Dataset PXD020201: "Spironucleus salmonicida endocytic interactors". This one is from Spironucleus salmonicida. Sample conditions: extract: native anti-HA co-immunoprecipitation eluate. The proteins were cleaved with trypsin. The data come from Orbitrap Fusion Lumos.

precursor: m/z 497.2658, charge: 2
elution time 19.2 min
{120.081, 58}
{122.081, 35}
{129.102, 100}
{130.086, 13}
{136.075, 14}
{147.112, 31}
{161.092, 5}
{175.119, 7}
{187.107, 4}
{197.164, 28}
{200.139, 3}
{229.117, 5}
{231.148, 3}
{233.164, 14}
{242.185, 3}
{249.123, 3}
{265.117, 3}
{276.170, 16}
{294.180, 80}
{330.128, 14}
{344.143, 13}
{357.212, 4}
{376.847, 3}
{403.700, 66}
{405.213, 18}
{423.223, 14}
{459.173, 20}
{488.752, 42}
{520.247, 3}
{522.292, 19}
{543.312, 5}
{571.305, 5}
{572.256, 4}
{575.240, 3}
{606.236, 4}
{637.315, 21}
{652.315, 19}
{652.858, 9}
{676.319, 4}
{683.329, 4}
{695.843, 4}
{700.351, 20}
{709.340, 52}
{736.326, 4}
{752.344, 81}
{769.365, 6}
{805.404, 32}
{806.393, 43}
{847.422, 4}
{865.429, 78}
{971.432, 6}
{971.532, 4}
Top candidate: KIDDVEFK
ID confidence: very high, 99%
Lower-ranked matches: none in contention
PTMs: none | Formula: C45H72N10O15 | Calculated monoisotopic mass: 992.5179 Da | Share of listed intensity explained: 63% | Backbone bonds with an ion: 7 of 7 | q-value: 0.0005 | Residues the ladder does not order: none
Annotated peaks:
Imm-F: 120.081
y1-H2O: 129.102
y1-NH3: 130.086
y1: 147.112
int ID: 229.117
b2: 242.185
y2-H2O: 276.170
y2: 294.180
int DDV: 330.128
int IDD: 344.143
b3: 357.212
y3-H2O: 405.213
y3: 423.223
int DDVE: 459.173
precursor-NH3^2: 488.752
y4: 522.292
a5: 543.312
b5: 571.305
y5: 637.315
b6-NH3: 683.329
b6: 700.351
y6: 752.344
b7: 847.422
y7: 865.429